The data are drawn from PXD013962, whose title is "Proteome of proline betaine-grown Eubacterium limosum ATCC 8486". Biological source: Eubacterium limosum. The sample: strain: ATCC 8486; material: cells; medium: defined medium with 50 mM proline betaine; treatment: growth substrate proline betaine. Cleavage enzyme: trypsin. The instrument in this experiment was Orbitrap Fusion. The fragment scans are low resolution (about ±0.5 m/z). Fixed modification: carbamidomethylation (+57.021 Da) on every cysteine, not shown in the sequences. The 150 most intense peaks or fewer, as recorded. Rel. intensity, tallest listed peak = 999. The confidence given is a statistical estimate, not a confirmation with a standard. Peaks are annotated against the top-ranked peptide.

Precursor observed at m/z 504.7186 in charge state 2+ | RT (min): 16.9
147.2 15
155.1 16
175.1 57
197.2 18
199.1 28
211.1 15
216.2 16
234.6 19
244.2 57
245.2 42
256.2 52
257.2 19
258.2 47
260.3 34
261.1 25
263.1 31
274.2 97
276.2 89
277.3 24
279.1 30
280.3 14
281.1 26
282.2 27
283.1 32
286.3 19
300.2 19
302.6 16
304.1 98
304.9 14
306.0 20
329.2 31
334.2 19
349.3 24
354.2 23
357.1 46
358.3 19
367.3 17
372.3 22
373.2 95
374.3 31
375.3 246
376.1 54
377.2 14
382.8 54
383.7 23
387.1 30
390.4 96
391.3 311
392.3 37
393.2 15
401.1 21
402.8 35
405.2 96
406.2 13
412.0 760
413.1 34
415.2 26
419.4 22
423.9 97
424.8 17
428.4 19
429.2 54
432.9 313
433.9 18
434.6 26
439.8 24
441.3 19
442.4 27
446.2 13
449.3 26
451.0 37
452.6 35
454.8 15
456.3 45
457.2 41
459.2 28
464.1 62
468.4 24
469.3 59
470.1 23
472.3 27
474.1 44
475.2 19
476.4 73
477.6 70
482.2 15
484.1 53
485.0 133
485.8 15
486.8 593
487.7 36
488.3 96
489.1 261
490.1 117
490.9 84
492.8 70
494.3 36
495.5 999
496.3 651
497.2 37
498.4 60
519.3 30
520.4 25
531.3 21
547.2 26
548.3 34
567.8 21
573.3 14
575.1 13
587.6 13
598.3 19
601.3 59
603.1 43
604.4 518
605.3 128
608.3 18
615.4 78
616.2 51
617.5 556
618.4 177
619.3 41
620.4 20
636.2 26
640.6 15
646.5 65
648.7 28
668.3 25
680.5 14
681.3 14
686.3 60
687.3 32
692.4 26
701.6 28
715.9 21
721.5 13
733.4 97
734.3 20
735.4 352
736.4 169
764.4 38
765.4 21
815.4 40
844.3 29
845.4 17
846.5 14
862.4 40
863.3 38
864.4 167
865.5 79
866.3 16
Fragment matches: 495.5: parent-H2O^2, 391.3: b3, 618.4: y5, 733.4: y6 or b6, 390.4: y3, 373.2: b3-H2O, 276.2: b2 or y2, 862.4: b7, 392.3: b3 isotope, 472.3: y4-NH3
Possible peptides:
- M(ox)QDEVNEK (98%)
Calculated mass: 1007.4230 Da
Intensity explained: 18%
Backbone bonds with an ion: 3 of 7
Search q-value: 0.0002